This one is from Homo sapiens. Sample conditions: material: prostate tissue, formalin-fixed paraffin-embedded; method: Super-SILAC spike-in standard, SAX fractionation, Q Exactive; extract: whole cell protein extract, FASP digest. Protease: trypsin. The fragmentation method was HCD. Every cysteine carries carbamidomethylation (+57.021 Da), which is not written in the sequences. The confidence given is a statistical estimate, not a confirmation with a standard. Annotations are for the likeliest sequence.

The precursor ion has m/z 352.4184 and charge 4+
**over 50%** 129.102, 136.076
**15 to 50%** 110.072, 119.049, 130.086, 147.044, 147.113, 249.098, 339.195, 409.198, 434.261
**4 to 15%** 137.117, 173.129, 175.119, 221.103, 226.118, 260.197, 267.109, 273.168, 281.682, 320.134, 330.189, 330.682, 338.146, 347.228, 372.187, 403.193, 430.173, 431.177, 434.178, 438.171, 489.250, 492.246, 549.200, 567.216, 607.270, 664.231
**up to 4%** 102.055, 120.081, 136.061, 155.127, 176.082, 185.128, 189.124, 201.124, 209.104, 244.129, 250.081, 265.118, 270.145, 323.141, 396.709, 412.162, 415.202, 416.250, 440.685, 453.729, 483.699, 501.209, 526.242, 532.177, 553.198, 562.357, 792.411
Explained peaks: 147.113 y1 +K; 260.197 y2 +L; 347.228 y3 +S; 434.261 y4 +S; 562.357 y5 +K; 281.682 y5(2+); 339.195 y6(2+) +D; 792.411 y7 +D; 396.709 y7(2+); 453.729 y8(2+) +N; 489.250 y9(2+) +A; 372.187 y10(3+) +H; 415.202 y11(3+) +E; 430.173 b3 +YEH; 501.209 b4 +A; 129.102 y1-H2O; 130.086 y1-NH3; 416.250 y4-H2O; 273.168 y5-NH3(2+); 330.189 y6-H2O(2+); 330.682 y6-NH3(2+); 412.162 b3-H2O; 265.118 a2; 173.129 int(SL-CO); 201.124 int(SL); 209.104 int(HA); 244.129 int(DK); 249.098 int(EH-H2O); 267.109 int(EH); 320.134 int(EHA-H2O); 338.146 int(EHA); 438.171 int(HAND); 102.055 imm E; 110.072 imm H; 136.076 imm Y
Putative peptide: YEHANDDKSSLK, probability 99%
Elemental formula: C59H91N17O23
Bonds covered: 11 of 11
From protein: Pyridoxal-dependent decarboxylase domain-containing protein 1 (PDXDC1, Q6P996)
Organism: Homo sapiens
Order not shown by the fragments: none